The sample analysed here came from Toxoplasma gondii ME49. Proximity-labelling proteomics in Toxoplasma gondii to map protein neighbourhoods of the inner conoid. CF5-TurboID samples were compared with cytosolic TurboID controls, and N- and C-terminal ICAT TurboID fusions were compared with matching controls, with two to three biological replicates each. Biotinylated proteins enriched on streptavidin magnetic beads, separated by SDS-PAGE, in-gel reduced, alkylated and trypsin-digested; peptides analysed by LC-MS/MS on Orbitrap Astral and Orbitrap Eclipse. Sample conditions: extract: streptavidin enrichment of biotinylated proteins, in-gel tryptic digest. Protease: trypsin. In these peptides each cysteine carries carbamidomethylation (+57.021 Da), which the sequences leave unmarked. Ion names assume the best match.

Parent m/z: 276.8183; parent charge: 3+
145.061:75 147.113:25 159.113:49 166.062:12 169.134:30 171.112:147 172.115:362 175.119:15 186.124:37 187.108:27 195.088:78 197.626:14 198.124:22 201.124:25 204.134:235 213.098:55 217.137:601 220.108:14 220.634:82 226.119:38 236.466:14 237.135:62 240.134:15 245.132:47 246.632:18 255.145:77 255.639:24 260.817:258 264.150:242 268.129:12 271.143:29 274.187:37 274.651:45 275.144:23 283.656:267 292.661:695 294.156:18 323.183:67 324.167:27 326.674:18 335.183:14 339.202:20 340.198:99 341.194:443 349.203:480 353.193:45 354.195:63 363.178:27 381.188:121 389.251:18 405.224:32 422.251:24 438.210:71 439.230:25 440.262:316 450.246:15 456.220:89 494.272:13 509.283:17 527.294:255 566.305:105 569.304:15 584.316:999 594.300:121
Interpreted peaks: 145.061 is int GS, 147.113 is y1, 171.112 is int IG, 186.124 is y2-H2O, 187.108 is y2-NH3, 195.088 is int HG, 204.134 is y2, 217.137 is a2, 220.634 is y4++, 237.135 is int VH, 245.132 is b2, 255.145 is y5-H2O++, 255.639 is y5-NH3++, 264.150 is y5++, 271.143 is precursor-NH3+++, 283.656 is y6-H2O++, 292.661 is y6++, 294.156 is int VHG, 323.183 is y3-H2O, 324.167 is y3-NH3, 340.198 is y7-H2O++, 341.194 is y3, 349.203 is y7++, 381.188 is int GSVH, 422.251 is y4-H2O, 440.262 is y4, 509.283 is y5-H2O, 527.294 is y5, 566.305 is y6-H2O, 584.316 is y6
Sequence: MIGSVHGK
Posterior probability: 99%
Next best: n/a
Calculated monoisotopic mass: 827.4324 Da
Mass error: +0.9 ppm
Matched intensity: 78%
Bonds covered: 7 of 7
From protein: Eukaryotic porin protein (TGME49_263300, A0A125YUK0)
Protein positions: 192-199
Observed mass: 827.433 Da